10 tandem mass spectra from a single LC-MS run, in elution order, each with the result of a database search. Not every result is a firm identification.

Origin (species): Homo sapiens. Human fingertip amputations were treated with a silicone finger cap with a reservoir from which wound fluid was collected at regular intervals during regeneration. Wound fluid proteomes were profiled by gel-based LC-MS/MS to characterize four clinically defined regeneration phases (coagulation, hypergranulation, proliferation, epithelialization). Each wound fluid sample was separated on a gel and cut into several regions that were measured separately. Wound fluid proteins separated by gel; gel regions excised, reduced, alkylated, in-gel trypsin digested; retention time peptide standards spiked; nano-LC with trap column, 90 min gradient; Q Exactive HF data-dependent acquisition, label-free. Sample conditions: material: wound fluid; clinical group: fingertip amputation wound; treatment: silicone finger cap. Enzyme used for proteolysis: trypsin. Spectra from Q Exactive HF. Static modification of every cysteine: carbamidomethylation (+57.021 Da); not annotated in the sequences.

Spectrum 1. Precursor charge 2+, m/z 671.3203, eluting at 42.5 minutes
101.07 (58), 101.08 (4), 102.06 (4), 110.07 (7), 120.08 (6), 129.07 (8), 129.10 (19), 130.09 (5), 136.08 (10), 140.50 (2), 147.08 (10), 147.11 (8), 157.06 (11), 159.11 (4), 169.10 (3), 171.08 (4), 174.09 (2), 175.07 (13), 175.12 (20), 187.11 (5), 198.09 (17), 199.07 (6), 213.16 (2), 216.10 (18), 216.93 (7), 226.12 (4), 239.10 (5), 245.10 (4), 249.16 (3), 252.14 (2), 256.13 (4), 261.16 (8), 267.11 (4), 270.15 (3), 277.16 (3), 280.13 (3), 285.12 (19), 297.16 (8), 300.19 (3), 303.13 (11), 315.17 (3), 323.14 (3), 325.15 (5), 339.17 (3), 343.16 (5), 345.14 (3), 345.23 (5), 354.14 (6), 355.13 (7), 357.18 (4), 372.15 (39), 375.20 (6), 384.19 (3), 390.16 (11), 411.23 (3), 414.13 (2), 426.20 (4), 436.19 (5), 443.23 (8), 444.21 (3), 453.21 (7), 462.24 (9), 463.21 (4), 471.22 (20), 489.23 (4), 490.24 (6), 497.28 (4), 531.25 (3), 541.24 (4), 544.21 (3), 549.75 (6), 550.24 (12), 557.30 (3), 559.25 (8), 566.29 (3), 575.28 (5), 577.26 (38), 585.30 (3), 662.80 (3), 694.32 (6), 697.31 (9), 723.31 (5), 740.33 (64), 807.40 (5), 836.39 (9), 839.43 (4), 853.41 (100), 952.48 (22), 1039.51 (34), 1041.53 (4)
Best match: SSQSVLYS[+27.9949]SNNK
Conf.: highly likely, 85%
PTMs: formylation on S8 | Intensity explained: 71% | Precursor neutral mass: 1340.626 Da
Ion assignments:
147.11,y1 +K
261.16,y2 +N
375.20,y3 +N
462.24,y4 +S
577.26,y5 +S[+27.9949]
740.33,y6 +Y
853.41,y7 +L
952.48,y8 +V
1039.51,y9 +S
175.07,b2 +SS
303.13,b3 +Q
390.16,b4 +S
489.23,b5 +V
129.10,y1-H2O
130.09,y1-NH3
559.25,y5-H2O
836.39,y7-NH3
575.28,y10-H2O++
157.06,b2-H2O
285.12,b3-H2O
372.15,b4-H2O
471.22,b5-H2O
585.30,b6-NH3
147.08,a2
662.80,prec-NH3++
159.11,int SV-CO
169.10,int SV-H2O
187.11,int SV
198.09,int SQ-H2O
213.16,int VL
216.10,int SQ
249.16,int LY-CO
277.16,int LY
297.16,int QSV-H2O
300.19,int SVL
315.17,int QSV
101.07,Imm-Q
136.08,Imm-Y

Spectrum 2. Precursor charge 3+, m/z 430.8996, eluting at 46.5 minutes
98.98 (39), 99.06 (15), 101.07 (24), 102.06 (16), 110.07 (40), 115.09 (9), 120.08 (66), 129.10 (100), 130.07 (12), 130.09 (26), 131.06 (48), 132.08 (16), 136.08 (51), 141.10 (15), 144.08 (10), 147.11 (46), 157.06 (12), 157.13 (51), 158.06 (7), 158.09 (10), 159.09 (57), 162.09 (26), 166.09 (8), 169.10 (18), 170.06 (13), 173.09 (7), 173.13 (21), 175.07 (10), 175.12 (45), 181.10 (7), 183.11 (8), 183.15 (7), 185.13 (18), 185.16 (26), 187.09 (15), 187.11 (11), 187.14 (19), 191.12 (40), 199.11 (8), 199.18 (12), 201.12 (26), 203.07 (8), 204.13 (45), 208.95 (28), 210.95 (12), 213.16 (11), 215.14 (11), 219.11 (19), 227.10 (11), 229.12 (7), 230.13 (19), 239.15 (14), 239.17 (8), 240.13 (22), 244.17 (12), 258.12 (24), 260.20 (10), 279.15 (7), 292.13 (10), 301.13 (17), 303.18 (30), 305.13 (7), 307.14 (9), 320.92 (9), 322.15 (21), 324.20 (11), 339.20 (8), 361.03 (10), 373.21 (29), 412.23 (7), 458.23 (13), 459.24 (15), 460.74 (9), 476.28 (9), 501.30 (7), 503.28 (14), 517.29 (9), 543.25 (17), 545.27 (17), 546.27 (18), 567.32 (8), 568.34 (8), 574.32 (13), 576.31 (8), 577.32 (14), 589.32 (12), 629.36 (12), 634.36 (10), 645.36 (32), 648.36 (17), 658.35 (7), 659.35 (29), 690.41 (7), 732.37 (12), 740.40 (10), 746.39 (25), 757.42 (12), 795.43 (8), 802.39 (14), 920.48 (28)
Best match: LAWYQQKPEK
Conf.: almost certain, 99%
PTMs: none | Intensity explained: 28% | Precursor neutral mass: 1289.677 Da
Ion assignments:
147.11,y1 +K
373.21,y3 +PE
187.11,y3++
501.30,y4 +K
629.36,y5 +Q
757.42,y6 +Q
920.48,y7 +Y
460.74,y7++
185.13,b2 +LA
129.10,y1-H2O
130.09,y1-NH3
740.40,y6-NH3
545.27,y8-NH3++
157.13,a2
101.07,Imm-Q
102.06,Imm-E
136.08,Imm-Y
159.09,Imm-W

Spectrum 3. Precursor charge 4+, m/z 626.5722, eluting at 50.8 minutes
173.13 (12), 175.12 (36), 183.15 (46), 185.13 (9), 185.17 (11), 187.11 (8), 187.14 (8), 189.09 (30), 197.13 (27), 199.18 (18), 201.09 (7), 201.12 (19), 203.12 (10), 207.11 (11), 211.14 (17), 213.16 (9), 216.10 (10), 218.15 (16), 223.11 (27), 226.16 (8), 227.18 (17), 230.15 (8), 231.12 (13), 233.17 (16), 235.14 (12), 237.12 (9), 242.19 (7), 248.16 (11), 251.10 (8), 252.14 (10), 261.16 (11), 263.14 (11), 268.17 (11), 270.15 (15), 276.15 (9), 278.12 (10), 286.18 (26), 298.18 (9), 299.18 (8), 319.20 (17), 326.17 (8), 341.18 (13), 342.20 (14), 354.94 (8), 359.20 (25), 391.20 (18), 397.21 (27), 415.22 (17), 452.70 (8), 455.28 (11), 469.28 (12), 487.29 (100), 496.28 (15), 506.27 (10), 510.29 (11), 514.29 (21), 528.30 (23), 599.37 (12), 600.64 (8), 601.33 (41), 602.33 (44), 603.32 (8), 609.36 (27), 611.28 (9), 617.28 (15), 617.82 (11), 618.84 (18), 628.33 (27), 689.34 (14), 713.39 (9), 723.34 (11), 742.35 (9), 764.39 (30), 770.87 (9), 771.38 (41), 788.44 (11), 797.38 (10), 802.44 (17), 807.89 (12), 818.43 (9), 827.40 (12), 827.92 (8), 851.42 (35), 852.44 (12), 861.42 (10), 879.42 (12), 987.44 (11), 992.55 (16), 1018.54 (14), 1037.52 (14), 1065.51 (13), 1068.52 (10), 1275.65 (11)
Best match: TSETKHDTSLKPIS[+27.9949]VSYNPATAK
Conf.: about even, 50%
Other contenders: TSETKHDTSLKPISVS[+27.9949]YNPATAK, less likely, 25%
Precursor neutral mass: 2502.260 Da
Ion assignments, assuming the first:
218.15,y2 +AK
319.20,y3 +T
487.29,y5 +PA
601.33,y6 +N
764.39,y7 +Y
851.42,y8 +S
1065.51,y10 +S[+27.9949]V
1275.65,y12 +PI
802.44,y15++ +SLK
189.09,b2 +TS
987.44,b9
201.12,y2-NH3
187.11,y4-NH3++
469.28,y5-H2O
235.14,y5-H2O++
252.14,int PAT-H2O
270.15,int PAT
341.18,int PATA
415.22,int IS[+27.9949]VS

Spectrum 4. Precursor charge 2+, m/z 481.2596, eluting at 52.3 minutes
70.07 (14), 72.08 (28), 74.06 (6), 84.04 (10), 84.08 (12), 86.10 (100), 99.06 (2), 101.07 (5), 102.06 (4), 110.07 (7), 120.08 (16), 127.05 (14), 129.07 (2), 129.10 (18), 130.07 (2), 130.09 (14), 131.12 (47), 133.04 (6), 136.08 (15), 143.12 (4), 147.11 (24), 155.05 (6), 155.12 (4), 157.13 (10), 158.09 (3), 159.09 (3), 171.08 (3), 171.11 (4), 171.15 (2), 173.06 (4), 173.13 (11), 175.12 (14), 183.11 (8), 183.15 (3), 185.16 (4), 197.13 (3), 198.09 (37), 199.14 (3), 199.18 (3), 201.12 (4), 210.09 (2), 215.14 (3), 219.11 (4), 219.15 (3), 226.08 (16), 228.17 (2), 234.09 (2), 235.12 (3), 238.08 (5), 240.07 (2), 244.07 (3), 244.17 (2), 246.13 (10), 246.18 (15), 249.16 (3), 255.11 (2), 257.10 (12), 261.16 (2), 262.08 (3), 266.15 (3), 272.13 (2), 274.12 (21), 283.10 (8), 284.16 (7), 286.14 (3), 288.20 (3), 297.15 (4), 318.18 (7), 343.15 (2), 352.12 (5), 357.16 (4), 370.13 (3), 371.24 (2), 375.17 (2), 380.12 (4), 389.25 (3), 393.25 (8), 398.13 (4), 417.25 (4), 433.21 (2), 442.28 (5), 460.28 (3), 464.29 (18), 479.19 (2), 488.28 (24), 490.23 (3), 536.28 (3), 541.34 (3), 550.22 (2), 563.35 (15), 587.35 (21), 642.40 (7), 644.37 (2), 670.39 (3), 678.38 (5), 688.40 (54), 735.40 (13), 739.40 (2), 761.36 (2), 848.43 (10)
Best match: LCTVAT[+27.9949]LR
Conf.: highly likely, 85%
PTMs: formylation on T6 | Intensity explained: 36% | Precursor neutral mass: 960.505 Da
Ion assignments:
175.12,y1 +R
288.20,y2 +L
417.25,y3 +T[+27.9949]
488.28,y4 +A
587.35,y5 +V
688.40,y6 +T
848.43,y7 +C
274.12,b2 +LC
375.17,b3 +T
158.09,y1-NH3
670.39,y6-H2O
357.16,b3-H2O
246.13,a2
72.08,Imm-V
74.06,Imm-T
86.10,Imm-L/I
133.04,Imm-C(cam)

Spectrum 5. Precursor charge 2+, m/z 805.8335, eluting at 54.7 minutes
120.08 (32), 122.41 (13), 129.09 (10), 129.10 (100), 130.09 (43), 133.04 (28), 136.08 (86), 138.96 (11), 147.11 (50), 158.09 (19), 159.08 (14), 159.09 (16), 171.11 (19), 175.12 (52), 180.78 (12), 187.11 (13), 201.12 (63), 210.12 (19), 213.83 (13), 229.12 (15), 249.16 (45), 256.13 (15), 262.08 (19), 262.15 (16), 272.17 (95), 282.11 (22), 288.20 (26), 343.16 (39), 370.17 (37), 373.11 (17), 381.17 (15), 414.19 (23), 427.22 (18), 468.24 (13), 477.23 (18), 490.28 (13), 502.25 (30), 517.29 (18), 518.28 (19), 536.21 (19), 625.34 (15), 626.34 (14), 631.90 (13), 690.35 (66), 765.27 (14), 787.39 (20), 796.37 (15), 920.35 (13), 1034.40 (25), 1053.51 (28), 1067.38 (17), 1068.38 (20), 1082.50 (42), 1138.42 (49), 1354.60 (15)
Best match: DINAYNCEEPT[+27.9949]EK
Conf.: highly likely, 85%
PTMs: formylation on T11 | Intensity explained: 34% | Precursor neutral mass: 1609.652 Da
Ion assignments:
147.11,y1 +K
502.25,y4 +PT[+27.9949]E
920.35,y7 +CEE
1034.40,y8 +N
229.12,b2 +DI
343.16,b3 +N
414.19,b4 +A
129.10,y1-H2O
130.09,y1-NH3
201.12,a2
133.04,Imm-C(cam)
136.08,Imm-Y

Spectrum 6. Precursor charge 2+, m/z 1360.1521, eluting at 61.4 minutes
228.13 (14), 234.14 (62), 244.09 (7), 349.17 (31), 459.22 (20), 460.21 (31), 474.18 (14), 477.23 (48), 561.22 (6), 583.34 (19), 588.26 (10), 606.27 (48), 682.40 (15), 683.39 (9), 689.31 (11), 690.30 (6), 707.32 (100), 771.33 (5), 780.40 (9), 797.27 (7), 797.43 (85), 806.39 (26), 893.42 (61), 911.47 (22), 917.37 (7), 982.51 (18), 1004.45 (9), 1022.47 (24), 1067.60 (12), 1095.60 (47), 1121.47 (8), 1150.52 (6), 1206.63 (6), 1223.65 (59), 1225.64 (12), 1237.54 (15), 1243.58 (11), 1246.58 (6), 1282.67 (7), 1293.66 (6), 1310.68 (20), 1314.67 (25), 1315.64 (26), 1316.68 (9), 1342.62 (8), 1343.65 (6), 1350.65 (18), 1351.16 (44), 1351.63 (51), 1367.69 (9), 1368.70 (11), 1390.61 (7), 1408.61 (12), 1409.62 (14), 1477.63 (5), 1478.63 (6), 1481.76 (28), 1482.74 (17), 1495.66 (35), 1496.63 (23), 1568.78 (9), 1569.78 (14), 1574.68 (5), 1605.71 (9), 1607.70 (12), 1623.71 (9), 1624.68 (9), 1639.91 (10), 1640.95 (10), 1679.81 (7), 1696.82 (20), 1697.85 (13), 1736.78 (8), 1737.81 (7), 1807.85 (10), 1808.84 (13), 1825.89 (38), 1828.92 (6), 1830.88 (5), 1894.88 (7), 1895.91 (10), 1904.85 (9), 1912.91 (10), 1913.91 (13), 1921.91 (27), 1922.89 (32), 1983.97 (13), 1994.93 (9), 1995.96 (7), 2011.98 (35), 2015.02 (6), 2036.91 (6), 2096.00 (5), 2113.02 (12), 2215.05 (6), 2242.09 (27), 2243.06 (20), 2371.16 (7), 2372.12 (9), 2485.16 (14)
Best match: no peptide assigned
Precursor neutral mass: 2718.290 Da

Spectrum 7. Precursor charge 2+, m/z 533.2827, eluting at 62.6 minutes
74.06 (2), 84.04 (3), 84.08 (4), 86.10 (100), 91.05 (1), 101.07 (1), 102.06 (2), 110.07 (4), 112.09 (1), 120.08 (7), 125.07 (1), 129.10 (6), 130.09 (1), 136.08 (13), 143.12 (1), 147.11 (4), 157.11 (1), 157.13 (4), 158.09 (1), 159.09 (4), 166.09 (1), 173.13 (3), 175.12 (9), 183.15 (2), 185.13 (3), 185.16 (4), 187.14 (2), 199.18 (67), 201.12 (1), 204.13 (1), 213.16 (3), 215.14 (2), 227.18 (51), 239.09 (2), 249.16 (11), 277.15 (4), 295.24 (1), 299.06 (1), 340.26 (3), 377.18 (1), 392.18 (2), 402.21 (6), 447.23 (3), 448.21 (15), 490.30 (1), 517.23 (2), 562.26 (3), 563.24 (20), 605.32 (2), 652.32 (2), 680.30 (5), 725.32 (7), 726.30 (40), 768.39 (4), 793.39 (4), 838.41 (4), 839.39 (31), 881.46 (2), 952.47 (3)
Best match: LLIYDAS[+27.9949]SR
Conf.: about even, 45%
Other contenders: LLIYDASS[+27.9949]R, about even, 45%
Precursor neutral mass: 1064.551 Da
Ion assignments, assuming the first:
175.12,y1 +R
377.18,y3 +S[+27.9949]S
448.21,y4 +A
563.24,y5 +D
726.30,y6 +Y
839.39,y7 +I
952.47,y8 +L
227.18,b2 +LL
340.26,b3 +I
157.11,y1-H2O
158.09,y1-NH3
199.18,a2
249.16,int IY-CO
277.15,int IY
392.18,int IYD
86.10,Imm-L/I
112.09,Imm-R-NH3
136.08,Imm-Y

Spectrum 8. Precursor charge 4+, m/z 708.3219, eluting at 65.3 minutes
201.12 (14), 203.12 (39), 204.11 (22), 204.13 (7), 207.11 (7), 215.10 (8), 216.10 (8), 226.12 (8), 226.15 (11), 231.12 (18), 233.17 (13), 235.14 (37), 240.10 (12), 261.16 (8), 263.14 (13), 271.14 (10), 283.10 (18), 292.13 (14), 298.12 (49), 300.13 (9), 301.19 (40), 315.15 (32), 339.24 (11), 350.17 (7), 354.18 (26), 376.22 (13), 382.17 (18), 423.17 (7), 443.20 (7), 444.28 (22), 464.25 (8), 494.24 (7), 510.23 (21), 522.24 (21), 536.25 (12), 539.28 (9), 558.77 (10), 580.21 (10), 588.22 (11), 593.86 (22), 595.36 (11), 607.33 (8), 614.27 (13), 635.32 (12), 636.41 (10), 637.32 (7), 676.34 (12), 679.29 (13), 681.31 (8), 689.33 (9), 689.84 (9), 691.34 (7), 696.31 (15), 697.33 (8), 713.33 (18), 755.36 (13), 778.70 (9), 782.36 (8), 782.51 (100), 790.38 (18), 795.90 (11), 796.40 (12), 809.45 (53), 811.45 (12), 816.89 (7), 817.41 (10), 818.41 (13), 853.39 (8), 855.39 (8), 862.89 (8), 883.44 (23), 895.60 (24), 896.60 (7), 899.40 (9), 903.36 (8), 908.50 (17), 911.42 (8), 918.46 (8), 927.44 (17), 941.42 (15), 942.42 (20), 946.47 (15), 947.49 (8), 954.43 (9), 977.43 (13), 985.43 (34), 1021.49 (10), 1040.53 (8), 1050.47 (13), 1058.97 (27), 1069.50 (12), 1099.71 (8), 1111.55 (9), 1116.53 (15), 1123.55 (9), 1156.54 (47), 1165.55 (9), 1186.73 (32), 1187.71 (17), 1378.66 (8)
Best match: WQEGNVFSCS[+27.9949]VMHEALHNHYTQK
Conf.: about even, 45%
Other contenders: WQEGNVFS[+27.9949]CSVMHEALHNHYTQK, about even, 45%
Precursor neutral mass: 2829.258 Da
Ion assignments, assuming the first:
376.22,y3 +TQK
539.28,y4 +Y
676.34,y5 +H
226.12,y5+++
790.38,y6 +N
927.44,y7 +H
1040.53,y8 +L
985.43,y16++
1058.97,y17++ +F
315.15,b2 +WQ
853.39,y14-NH3++
298.12,b2-NH3
696.31,b6-H2O
271.14,int GNV

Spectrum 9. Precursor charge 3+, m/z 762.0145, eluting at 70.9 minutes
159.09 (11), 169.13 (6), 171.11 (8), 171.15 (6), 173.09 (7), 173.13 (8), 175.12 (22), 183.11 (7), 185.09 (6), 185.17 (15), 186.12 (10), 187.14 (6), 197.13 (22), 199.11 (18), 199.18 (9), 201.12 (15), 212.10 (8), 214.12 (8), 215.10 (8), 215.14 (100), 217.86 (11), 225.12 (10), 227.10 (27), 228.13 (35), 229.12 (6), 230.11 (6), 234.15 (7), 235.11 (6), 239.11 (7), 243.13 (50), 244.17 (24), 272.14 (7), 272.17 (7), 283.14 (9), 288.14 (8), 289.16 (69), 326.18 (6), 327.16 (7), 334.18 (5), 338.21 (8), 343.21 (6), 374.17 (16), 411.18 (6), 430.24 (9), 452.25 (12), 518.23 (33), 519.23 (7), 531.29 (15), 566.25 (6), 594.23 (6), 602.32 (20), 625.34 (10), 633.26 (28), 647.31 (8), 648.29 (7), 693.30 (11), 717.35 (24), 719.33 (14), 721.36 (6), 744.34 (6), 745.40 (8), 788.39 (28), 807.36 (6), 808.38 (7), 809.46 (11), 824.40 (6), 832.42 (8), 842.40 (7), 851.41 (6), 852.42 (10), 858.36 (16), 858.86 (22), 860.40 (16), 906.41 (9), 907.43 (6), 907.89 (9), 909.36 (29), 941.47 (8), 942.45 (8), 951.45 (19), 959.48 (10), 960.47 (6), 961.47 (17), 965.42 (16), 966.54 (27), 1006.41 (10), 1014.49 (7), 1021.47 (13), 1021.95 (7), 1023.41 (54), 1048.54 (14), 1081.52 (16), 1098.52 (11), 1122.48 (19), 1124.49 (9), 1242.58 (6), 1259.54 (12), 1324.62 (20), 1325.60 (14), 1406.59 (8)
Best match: EIINVGHS[+27.9949]FHVNFEDNDNR
Conf.: highly likely, 85%
PTMs: formylation on S8 | Intensity explained: 38% | Precursor neutral mass: 2283.022 Da
Ion assignments:
175.12,y1 +R
289.16,y2 +N
518.23,y4 +ND
633.26,y5 +D
909.36,y7 +FE
1023.41,y8 +N
1122.48,y9 +V
1259.54,y10 +H
1406.59,y11 +F
858.36,y14++ +GHS[+27.9949]
907.89,y15++ +V
1021.47,y17++ +IN
243.13,b2 +EI
272.14,y2-NH3
225.12,b2-H2O
338.21,b3-H2O
452.25,b4-H2O
745.40,b7-H2O
215.14,a2
858.86,y14++ isotope

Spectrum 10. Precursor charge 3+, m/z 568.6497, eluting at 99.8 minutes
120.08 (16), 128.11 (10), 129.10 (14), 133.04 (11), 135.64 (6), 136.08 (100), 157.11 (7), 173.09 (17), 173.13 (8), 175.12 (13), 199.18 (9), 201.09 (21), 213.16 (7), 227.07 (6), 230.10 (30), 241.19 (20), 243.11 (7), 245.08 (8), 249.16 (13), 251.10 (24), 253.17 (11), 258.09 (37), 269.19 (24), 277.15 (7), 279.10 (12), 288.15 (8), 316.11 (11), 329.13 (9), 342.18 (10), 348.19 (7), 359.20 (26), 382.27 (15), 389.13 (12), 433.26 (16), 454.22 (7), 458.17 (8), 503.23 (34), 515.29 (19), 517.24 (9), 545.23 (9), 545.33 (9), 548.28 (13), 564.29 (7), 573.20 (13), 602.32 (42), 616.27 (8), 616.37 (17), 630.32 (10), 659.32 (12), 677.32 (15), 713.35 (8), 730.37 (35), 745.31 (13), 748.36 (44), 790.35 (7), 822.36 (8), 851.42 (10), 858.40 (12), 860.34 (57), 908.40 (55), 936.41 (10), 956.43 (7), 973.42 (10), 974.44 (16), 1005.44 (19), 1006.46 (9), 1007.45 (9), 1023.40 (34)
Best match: [+42.0106]-LLIYAASSLQSGVPSR
Conf.: highly likely, 85%
PTMs: acetylation on the N-terminus | Intensity explained: 28% | Precursor neutral mass: 1702.927 Da
Ion assignments:
175.12,y1 +R
359.20,y3 +PS
515.29,y5 +GV
602.32,y6 +S
269.19,b2 +[+42.0106]-LL
382.27,b3 +I
545.33,b4 +Y
616.37,b5 +A
157.11,y1-H2O
342.18,y3-NH3
713.35,y7-NH3
128.11,a1
241.19,a2
348.19,int IYA
136.08,Imm-Y